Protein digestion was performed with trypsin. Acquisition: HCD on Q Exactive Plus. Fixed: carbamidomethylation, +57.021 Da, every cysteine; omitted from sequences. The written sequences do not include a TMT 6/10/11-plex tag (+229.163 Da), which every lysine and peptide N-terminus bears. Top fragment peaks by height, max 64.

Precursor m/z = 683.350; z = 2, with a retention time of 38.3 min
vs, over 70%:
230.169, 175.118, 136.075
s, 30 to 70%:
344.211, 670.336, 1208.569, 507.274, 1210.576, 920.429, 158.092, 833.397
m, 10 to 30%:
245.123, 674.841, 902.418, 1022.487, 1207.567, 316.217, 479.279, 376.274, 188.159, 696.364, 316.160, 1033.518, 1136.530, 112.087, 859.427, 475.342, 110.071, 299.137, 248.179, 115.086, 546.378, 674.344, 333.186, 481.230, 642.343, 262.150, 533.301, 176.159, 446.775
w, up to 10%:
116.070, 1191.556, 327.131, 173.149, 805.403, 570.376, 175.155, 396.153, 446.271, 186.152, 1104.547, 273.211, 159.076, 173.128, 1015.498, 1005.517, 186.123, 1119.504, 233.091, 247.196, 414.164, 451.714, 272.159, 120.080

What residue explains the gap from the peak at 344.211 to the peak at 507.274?
Spacing 163.063 -> tyrosine (Y), residue mass 163.063.

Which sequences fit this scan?
NYYYSLASR - 99%

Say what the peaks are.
[(230.169, "tag ion"), (175.118, "y1"), (136.075, "immonium Y"), (344.211, "b1"), (670.336, "b3"), (507.274, "b2"), (920.429, "b5"), (158.092, "y1-NH3"), (833.397, "b4"), (245.123, "y2-NH3"), (674.841, "parent-NH3++"), (902.418, "b5-H2O"), (1022.487, "y8"), (316.217, "a1"), (479.279, "a2"), (696.364, "y6"), (316.160, "y3-NH3"), (1033.518, "b6"), (112.087, "immonium R-NH3"), (859.427, "y7"), (299.137, "int(YY-CO)"), (674.344, "parent-H2O++"), (333.186, "y3"), (642.343, "a3"), (262.150, "y2"), (533.301, "y5"), (327.131, "int(YY)"), (805.403, "a4"), (396.153, "int(YYS-H2O)"), (446.271, "y4"), (1104.547, "b7"), (159.076, "int(AS)"), (1015.498, "b6-H2O"), (1005.517, "a6"), (414.164, "int(YYS)"), (272.159, "int(SLA)")]

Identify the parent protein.
Tyrosine-protein kinase ZAP-70 (Zap70, P43404), residues 594 to 602.

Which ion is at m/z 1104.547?
m/z 1104.547 is identified as b7, representing the first 7 residues (NYYYSLA), charge 1+.

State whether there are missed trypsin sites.
None present.

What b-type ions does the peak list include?
b1, b2, b3, b4, b5, b6 and b7.